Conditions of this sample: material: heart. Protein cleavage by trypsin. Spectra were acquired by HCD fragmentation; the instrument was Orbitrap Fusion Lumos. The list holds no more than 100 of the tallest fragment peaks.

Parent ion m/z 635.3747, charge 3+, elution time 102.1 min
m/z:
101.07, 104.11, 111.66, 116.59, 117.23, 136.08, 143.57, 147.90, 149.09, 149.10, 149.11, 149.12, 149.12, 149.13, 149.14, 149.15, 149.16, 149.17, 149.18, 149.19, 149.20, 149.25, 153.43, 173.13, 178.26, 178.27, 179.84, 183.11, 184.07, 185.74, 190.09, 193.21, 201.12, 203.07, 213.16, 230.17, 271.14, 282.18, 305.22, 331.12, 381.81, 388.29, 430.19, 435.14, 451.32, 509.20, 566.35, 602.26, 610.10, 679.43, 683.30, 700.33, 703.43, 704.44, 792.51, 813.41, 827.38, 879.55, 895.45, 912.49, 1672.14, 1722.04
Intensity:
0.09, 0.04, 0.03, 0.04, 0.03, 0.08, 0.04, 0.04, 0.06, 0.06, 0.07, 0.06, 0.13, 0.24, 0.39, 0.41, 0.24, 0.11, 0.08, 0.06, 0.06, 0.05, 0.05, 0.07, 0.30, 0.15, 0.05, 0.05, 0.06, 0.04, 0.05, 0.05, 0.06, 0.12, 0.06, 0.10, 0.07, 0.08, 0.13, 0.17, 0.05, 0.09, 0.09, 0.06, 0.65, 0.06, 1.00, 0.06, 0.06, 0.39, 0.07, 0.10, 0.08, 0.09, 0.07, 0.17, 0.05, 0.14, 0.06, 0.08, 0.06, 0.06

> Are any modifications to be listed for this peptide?
Yes, it bears a TMTpro tag on K15.

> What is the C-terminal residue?
Lysine, K.

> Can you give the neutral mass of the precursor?
M = (m/z − 1.00728) × 3 = 1903.102 Da.

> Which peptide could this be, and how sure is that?
SDQVNGVLVLSLLDK[+304.2071]
Match confidence: 99%

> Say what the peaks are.
immonium Q = 101.07 | int. LS-CO = 173.13 | int. LS-H2O = 183.11 | int. LS = 201.12 | b2 = 203.07 | int. VL = 213.16 | int. VNG = 271.14 | whole tag = 305.22 | b3 = 331.12 | b4 = 430.19 | y1 = 451.32 | y2 = 566.35 | y3 = 679.43 | b7-NH3 = 683.30 | b7 = 700.33 | y4 = 792.51 | b8 = 813.41 | y5 = 879.55 | b9-NH3 = 895.45 | b9 = 912.49

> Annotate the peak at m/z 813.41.
The ion b8 gives the peak at m/z 813.41; it corresponds to the first 8 residues (SDQVNGVL), charge 1+.

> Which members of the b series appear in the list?
b2, b3, b4, b7, b8 and b9.

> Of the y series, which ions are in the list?
y1, y2, y3, y4 and y5.